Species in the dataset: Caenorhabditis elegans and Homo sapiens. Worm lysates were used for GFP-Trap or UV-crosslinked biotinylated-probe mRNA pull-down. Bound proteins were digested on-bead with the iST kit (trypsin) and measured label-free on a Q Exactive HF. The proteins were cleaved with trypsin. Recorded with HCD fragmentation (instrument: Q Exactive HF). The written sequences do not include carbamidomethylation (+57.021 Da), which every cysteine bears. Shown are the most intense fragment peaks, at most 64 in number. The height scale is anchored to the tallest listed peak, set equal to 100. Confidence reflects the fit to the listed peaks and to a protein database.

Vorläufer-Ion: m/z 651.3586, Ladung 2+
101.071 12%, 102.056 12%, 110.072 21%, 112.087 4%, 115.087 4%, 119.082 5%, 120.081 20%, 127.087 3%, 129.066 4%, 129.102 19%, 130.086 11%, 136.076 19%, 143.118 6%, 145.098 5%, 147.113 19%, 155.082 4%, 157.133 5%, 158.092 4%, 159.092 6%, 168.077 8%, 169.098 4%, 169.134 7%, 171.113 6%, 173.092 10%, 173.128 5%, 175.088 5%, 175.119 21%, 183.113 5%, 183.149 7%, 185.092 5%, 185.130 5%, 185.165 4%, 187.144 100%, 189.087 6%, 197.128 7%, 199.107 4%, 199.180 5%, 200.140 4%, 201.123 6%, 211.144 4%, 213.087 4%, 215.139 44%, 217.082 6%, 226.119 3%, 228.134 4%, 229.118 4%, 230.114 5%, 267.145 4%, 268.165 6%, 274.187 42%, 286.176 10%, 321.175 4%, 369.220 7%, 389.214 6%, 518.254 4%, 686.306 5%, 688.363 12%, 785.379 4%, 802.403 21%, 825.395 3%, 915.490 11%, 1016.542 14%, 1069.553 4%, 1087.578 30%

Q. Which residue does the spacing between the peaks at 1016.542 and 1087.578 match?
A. For a gap of 71.036, the match is alanine (A), with residue mass 71.037.

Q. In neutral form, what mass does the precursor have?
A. 1300.703 Da, i.e. (m/z − 1.00728) × 2.

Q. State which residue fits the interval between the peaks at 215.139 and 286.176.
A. The gap amounts to 71.037; the matching residue is alanine (A) at residue mass 71.037.

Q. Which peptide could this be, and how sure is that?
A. TIATLNGLEDVR
Est. probability: 0.99
Other contenders: none

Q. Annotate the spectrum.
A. 102.056 (imm E), 112.087 (imm R-NH3), 143.118 (internal GL-CO), 145.098 (internal AT-CO), 155.082 (internal AT-H2O), 157.133 (internal IA-CO), 158.092 (y1-NH3), 171.113 (internal GL), 173.092 (internal AT), 175.119 (y1), 185.130 (internal IA), 187.144 (a2), 197.128 (b2-H2O), 200.140 (internal LN-CO), 215.139 (b2), 228.134 (internal LN), 268.165 (b3-H2O), 274.187 (y2), 286.176 (b3), 389.214 (y3), 518.254 (y4), 688.363 (y6), 785.379 (y7-NH3), 802.403 (y7), 915.490 (y8), 1016.542 (y9), 1087.578 (y10)

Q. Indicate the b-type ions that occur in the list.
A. b2 and b3.

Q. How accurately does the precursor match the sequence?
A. Compared with the calculated m/z (651.3566), the error amounts to +3.0 ppm.

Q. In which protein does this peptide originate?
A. Mitochondrial ornithine transporter 1 (CELE_T10F2.2, Q10050, Caenorhabditis elegans), residues 104 to 115.